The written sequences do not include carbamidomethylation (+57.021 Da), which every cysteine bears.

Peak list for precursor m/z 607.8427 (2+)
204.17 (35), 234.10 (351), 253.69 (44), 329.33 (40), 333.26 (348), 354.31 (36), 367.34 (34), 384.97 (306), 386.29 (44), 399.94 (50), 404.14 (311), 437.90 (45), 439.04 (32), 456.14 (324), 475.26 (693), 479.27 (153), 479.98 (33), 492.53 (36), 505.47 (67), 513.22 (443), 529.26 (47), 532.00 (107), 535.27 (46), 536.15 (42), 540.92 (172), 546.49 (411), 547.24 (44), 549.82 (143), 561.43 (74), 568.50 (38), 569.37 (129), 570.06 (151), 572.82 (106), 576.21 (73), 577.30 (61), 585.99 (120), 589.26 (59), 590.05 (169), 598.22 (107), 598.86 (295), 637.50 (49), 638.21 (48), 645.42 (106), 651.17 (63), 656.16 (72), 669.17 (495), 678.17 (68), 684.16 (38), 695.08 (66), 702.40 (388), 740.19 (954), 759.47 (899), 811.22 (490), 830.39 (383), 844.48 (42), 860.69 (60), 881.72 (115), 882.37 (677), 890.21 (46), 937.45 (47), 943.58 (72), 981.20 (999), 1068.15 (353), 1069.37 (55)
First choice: [Carbamyl]-DLLAGGVAAAVSK (90%)
Molecular formula: C52H91N15O18
Calculated mass: 1213.6667 Da
Error: +3.5 ppm
Intensity explained: 75%
Backbone bonds with an ion: 10 of 12
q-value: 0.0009
Organism: Mus musculus
Observed mass: 1213.671 Da
Peak assignments:
234.10: y2
333.26: y3
404.14: y4
475.26: y5
546.49: y6
645.42: y7
702.40: y8
759.47: y9
830.39: y10
943.58: y11
384.97: b3
456.14: b4
513.22: b5
570.06: b6
669.17: b7
740.19: b8
811.22: b9
882.37: b10
981.20: b11
386.29: y4-H2O
684.16: y8-H2O
651.17: b7-H2O
598.86: precursor-H2O++

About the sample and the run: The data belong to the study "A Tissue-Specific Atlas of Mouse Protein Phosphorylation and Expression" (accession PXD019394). The sample under study is from Mus musculus. Experimental condition: run type: fraction series; material: testis; extract: phosphopeptides, SCX-IMAC enrichment; fraction: 3. Proteins were subjected to digestion with trypsin. Precursors were fragmented using CID; instrument: LTQ Orbitrap. Expect fragment mass errors of up to 0.5 m/z.